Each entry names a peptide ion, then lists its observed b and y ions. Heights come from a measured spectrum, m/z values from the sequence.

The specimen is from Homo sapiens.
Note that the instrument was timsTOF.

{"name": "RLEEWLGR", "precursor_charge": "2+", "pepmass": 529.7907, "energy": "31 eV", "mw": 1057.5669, "x": [902.473, 884.462, 827.441, 789.389, 714.357, 660.346, 531.304, 528.278, 399.235, 345.224], "height": [0.530, 0.126, 0.288, 0.399, 0.742, 0.429, 1.000, 0.470, 0.379, 0.424], "annotation": ["y7", "b7", "b6", "y6", "b5", "y5", "y4", "b4", "b3", "y3"]}

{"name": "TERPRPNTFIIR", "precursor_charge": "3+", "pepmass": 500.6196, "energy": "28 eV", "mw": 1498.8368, "x": [860.499, 763.446, 663.370, 649.403, 606.828, 557.330, 550.286, 548.355, 484.251, 476.752, 426.228, 401.287], "height": [0.292, 0.314, 0.401, 0.657, 0.555, 1.000, 0.693, 0.387, 0.657, 0.649, 0.621, 0.212], "annotation": ["y7", "y6", "b11²⁺", "y5", "b10²⁺", "y9²⁺", "b9²⁺", "y4", "b4", "b8²⁺", "b7²⁺", "y3"]}

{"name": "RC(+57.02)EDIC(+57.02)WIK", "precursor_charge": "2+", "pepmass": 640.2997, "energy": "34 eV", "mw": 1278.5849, "x": [1133.487, 1020.403, 834.323, 719.391, 674.293, 606.307, 561.209, 446.276, 446.182, 260.197], "height": [0.812, 0.328, 0.289, 0.500, 0.633, 0.391, 1.000, 0.727, 0.406, 0.383], "annotation": ["b8", "b7", "b6", "y5", "b5", "y4", "b4", "y3", "b3", "y2"]}

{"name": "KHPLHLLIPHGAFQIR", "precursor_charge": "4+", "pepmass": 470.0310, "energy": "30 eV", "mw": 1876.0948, "x": [1264.752, 1038.584, 925.500, 828.448, 726.441, 691.389, 634.367, 613.357, 563.330, 463.254, 420.266, 416.262, 414.727, 363.724], "height": [0.290, 0.304, 0.638, 0.616, 0.348, 0.659, 0.587, 0.536, 0.515, 0.630, 0.370, 0.370, 1.000, 0.725], "annotation": ["y11", "y9", "y8", "y7", "b6", "y6", "y5", "b5", "y4", "y8²⁺", "b7²⁺", "y3", "y7²⁺", "b6²⁺"]}

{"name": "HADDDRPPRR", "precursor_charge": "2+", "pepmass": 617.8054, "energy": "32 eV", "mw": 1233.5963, "x": [1060.492, 807.338, 710.285, 681.427, 525.326, 439.157], "height": [0.701, 0.563, 0.448, 0.506, 0.678, 1.000], "annotation": ["b9", "b7", "b6", "y5", "y4", "b4"]}

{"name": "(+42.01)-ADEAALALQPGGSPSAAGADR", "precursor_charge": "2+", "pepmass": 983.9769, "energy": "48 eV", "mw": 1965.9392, "x": [1467.755, 1283.634, 1042.491, 797.404, 684.320, 613.283, 500.199, 429.162], "height": [0.492, 0.452, 0.444, 0.782, 0.371, 0.508, 1.000, 0.750], "annotation": ["y16", "y14", "y12", "b8", "b7", "b6", "b5", "b4"]}

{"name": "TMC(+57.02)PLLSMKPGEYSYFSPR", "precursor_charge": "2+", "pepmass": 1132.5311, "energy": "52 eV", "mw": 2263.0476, "x": [1461.683, 1202.548, 1105.495, 1048.473, 934.419, 716.347, 490.179], "height": [0.507, 0.594, 0.261, 0.623, 1.000, 0.985, 0.725], "annotation": ["y12", "y10", "y9", "y8", "b8", "b6", "b4"]}

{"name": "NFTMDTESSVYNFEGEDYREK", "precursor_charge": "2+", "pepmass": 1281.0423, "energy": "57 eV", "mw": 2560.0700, "x": [1449.628, 1112.456, 1025.453, 926.356, 896.411, 609.234, 595.320, 262.119], "height": [0.589, 0.616, 0.685, 0.288, 0.384, 0.548, 0.835, 1.000], "annotation": ["y11", "b10", "y8", "b8", "y7", "b5", "y4", "b2"]}

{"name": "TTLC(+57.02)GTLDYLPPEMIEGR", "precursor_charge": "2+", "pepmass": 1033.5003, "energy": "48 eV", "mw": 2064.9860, "x": [1138.545, 1041.540, 1025.461, 928.456, 862.398, 734.350, 634.286, 605.308, 474.267], "height": [0.378, 0.685, 0.081, 0.775, 0.261, 0.514, 0.081, 0.306, 1.000], "annotation": ["b10", "y9", "b9", "y8", "b8", "y6", "b6", "y5", "y4"]}

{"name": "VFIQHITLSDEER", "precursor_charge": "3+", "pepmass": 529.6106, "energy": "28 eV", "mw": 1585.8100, "x": [1099.538, 962.479, 849.395, 839.477, 748.347, 744.378, 670.844, 635.263, 625.346, 614.302, 550.273, 548.231, 488.287, 433.204], "height": [0.566, 0.441, 0.651, 0.283, 1.000, 0.717, 0.526, 0.487, 0.776, 0.059, 0.480, 0.994, 0.250, 0.474], "annotation": ["y9", "y8", "y7", "b7", "y6", "y12²⁺", "y11²⁺", "y5", "b5", "y10²⁺", "y9²⁺", "y4", "b4", "y3"]}

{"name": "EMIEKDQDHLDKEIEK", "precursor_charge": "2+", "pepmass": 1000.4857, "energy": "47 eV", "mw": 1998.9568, "x": [1354.594, 1126.483, 1011.547, 989.424, 874.398, 761.404, 746.339, 646.377, 518.282, 503.217, 389.239, 374.174, 261.090], "height": [0.301, 0.528, 0.480, 0.902, 0.480, 0.285, 0.163, 0.764, 0.805, 0.398, 1.000, 0.463, 0.317], "annotation": ["b11", "b9", "y8", "b8", "b7", "y6", "b6", "y5", "y4", "b4", "y3", "b3", "b2"]}

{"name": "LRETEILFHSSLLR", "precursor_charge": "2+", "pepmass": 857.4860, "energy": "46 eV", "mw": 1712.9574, "x": [1444.779, 1315.737, 1226.653, 1085.647, 859.478, 855.493, 712.410, 629.325], "height": [0.133, 0.699, 0.843, 0.639, 0.434, 0.614, 1.000, 0.940], "annotation": ["y12", "y11", "b10", "y9", "y7", "b7", "y6", "b5"]}

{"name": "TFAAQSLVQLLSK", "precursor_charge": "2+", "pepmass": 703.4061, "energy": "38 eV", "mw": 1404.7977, "x": [1157.689, 1086.652, 1015.615, 887.556, 800.524, 687.440, 606.288, 588.372, 519.256, 460.313, 391.198, 347.229, 320.160, 249.123], "height": [0.218, 0.207, 0.230, 0.689, 0.144, 1.000, 0.305, 0.356, 0.339, 0.368, 0.466, 0.667, 0.540, 0.460], "annotation": ["y11", "y10", "y9", "y8", "y7", "y6", "b6", "y5", "b5", "y4", "b4", "y3", "b3", "b2"]}